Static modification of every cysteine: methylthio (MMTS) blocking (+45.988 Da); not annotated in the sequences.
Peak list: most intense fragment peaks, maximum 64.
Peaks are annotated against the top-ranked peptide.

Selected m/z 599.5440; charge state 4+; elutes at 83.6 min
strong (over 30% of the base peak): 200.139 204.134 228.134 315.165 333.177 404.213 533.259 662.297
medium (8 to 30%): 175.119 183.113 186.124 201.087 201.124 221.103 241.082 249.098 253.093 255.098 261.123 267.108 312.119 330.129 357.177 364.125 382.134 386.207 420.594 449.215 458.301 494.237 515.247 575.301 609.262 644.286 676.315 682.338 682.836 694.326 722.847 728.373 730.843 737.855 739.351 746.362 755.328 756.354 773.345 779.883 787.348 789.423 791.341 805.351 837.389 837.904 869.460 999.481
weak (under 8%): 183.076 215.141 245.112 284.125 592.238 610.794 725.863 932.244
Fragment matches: 183.076 (internal EA-H2O), 186.124 (y2-H2O), 200.139 (a2), 201.087 (internal EA), 204.134 (y2), 228.134 (b2), 249.098 (internal EH-H2O), 253.093 (internal HD), 267.108 (internal EH), 312.119 (internal EEA-H2O), 315.165 (y3-H2O), 330.129 (internal EEA), 333.177 (y3), 357.177 (b3), 364.125 (internal EHD-H2O), 382.134 (internal EHD), 386.207 (y4-H2O), 404.213 (y4), 494.237 (b4), 515.247 (y5-H2O), 533.259 (y5), 592.238 (b5-NH3), 609.262 (b5), 644.286 (y6-H2O), 662.297 (y6), 682.338 (b11²⁺), 682.836 (b11²⁺ iso1), 737.855 (b12-NH3²⁺), 746.362 (b12²⁺), 779.883 (y13²⁺), 791.341 (y7)
Best hit: NLEHDIDNIRE(+14.02)QLEEEAEGK
Reliability: tentative, 45%
Next best: NLEHDIDNIREQLE(+14.02)EEAEGK (doubtful, 20%); NLEHDIDNIR(+14.02)EQLEEEAEGK (doubtful, 10%)
Localization is not certain.
Observed mass: 2394.147 Da

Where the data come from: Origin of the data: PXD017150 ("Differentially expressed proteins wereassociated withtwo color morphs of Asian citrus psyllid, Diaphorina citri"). The analysed material came from Diaphorina citri. The proteins had been digested by trypsin. Run on Q Exactive.